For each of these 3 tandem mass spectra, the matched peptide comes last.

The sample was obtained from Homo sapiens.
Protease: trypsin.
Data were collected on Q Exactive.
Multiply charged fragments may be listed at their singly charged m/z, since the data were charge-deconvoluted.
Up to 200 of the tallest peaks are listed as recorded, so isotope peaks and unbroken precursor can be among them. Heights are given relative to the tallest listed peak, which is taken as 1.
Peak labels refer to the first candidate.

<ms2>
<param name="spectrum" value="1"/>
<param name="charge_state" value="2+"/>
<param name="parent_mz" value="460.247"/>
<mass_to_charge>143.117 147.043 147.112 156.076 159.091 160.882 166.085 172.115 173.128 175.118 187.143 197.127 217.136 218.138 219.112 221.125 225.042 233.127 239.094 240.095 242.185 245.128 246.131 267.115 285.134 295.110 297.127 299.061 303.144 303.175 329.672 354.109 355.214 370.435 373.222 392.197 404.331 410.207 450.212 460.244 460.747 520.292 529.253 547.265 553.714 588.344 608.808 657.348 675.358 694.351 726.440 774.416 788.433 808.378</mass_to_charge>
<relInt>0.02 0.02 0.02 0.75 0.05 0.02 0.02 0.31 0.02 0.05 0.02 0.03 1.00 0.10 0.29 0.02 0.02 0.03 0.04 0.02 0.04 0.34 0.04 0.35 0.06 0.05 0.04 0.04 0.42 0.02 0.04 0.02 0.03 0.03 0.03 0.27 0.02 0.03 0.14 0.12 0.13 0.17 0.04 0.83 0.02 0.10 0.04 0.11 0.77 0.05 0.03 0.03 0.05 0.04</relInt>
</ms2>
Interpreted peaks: y1 (156.076) | y2 (303.144) | y3 (450.212) | y4 (547.265) | y5 (675.358) | y6 (788.433) | b2 (245.128) | b3 (373.222) | y2-H2O (285.134) | y4-H2O (529.253) | y5-NH3 2+ (329.672) | b3-H2O (355.214) | a2 (217.136) | p 2+ (460.244) | internal-IK (242.185) | internal-PFF (392.197) | internal-KPFF (520.292) | a2 iso1 (218.138) | b2 iso1 (246.131) | p 2+ iso1 (460.747)
Peptide call: MIKPFFH
ID confidence: 99%
Next best: none close
Modified residues: none
Elemental formula: C46H66N10O8S
Monoisotopic mass: 918.4786 Da
Explained intensity: 73%
Specificity: one end was not made by the enzyme

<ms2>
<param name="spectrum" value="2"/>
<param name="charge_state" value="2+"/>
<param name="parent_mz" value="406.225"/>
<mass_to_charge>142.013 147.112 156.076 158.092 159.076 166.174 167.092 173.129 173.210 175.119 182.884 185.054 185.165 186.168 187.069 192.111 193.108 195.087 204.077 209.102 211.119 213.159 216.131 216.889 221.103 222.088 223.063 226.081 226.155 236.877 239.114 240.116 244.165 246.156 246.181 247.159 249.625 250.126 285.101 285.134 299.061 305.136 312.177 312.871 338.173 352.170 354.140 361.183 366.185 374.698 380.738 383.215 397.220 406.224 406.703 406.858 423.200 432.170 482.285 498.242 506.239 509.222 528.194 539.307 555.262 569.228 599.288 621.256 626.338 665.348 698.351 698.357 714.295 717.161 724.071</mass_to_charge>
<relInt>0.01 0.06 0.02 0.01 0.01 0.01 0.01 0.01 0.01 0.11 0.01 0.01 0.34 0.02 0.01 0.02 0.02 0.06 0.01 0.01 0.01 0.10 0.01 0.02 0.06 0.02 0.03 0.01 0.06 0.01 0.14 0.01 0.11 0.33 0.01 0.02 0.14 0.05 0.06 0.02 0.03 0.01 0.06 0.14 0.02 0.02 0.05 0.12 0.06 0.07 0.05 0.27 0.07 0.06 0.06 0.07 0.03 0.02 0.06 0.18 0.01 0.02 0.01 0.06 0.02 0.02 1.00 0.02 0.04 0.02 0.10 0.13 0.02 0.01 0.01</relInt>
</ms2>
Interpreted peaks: y1 (175.119) | y2 (246.156) | y3 (361.183) | y4 (498.242) | y4 2+ (249.625) | y5 (599.288) | y6 (698.357) | b2 (213.159) | y1-NH3 (158.092) | a2 (185.165) | p-H2O 2+ (397.220) | p 2+ (406.224) | internal-TH-CO (211.119) | internal-TH-H2O (221.103) | internal-TH (239.114) | internal-THD (354.140) | a2 iso1 (186.168) | internal-TH iso1 (240.116) | y2 iso1 (247.159) | y4 2+ iso1 (250.126)
Peptide call: LVTHDAR
ID confidence: 99%
Next best: none close
Modified residues: none
Elemental formula: C34H58N12O11
Monoisotopic mass: 810.4348 Da
Explained intensity: 59%
Specificity: one end was not made by the enzyme

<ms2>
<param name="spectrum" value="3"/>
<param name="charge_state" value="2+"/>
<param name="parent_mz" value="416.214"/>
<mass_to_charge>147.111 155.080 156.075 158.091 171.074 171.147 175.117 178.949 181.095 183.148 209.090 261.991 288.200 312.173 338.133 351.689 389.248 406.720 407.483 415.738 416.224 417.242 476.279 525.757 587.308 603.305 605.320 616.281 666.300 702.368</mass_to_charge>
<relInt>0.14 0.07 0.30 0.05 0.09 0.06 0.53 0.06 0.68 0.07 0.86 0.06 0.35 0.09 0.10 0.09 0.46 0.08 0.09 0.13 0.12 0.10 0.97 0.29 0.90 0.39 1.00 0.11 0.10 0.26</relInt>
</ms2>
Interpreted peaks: y1 (175.117) | y2 (288.200) | y3 (389.248) | y4 (476.279) | y5 (605.320) | y6 (702.368) | y6 2+ (351.689) | y1-NH3 (158.091) | y5-H2O (587.308) | b2-H2O (209.090) | b3-H2O (338.133)
Peptide call: EPESTLR
ID confidence: 99%
Next best: none close
Modified residues: none
Elemental formula: C34H58N10O14
Monoisotopic mass: 830.4134 Da
Explained intensity: 65%